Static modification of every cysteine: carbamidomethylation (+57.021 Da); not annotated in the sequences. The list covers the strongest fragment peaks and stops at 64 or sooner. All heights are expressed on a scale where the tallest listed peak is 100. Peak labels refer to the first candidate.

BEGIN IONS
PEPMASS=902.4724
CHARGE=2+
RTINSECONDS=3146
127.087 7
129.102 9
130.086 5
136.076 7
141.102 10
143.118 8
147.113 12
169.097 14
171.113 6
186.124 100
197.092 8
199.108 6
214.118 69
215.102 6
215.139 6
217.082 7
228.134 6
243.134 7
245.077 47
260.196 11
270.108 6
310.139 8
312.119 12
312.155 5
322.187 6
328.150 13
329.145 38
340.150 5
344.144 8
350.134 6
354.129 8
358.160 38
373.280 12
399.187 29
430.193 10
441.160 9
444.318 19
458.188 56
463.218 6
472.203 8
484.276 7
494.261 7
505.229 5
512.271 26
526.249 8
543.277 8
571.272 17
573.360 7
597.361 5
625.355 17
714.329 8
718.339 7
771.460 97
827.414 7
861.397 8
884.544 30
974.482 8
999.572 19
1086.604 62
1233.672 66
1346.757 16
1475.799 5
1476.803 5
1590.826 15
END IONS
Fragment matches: 129.10 is y(1)-H2O, 130.09 is y(1)-NH3, 147.11 is y(1), 171.11 is int. PT-CO, 186.12 is a(2), 197.09 is b(2)-NH3, 199.11 is int. PT, 214.12 is b(2), 215.10 is int. VD, 215.14 is int. EL-CO, 217.08 is int. DE-CO, 243.13 is int. EL, 245.08 is int. DE, 260.20 is y(2), 310.14 is int. PTE-H2O, 312.12 is b(3)-NH3, 328.15 is int. PTE, 329.15 is b(3), 340.15 is int. DEL-H2O, 344.14 is int. VDE, 350.13 is int. FSD, 358.16 is int. DEL, 373.28 is y(3), 399.19 is int. PTEA, 430.19 is a(4), 441.16 is b(4)-NH3, 444.32 is y(4), 458.19 is b(4), 463.22 is int. LFSD, 505.23 is int. DELF, 512.27 is int. PTEAL, 543.28 is a(5), 571.27 is b(5), 573.36 is y(5), 625.36 is int. PTEALL, 718.34 is b(6), 771.46 is y(7), 884.54 is y(8), 999.57 is y(9), 1086.60 is y(10), 1233.67 is y(11), 1346.76 is y(12), 1475.80 is y(13), 1476.80 is y(13) iso1, 1590.83 is y(14)
Top hit: NVDELFSDIPTEALLK 99%
Modifications: none; Calculated monoisotopic mass: 1802.9302 Da; Mass error: +0.0 ppm; Explained intensity: 87%; Source protein: Probable glycine dehydrogenase (decarboxylating) subunit 1 (gcvPA, B5Y9D4); Protein positions: 22-37; Species: Coprothermobacter proteolyticus; Observed mass: 1802.930 Da

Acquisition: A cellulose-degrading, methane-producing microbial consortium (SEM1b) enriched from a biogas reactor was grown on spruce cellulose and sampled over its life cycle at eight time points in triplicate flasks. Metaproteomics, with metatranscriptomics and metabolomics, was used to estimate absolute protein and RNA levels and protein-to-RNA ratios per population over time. Proteolysis: trypsin. MS/MS on Q Exactive, fragmentation by HCD.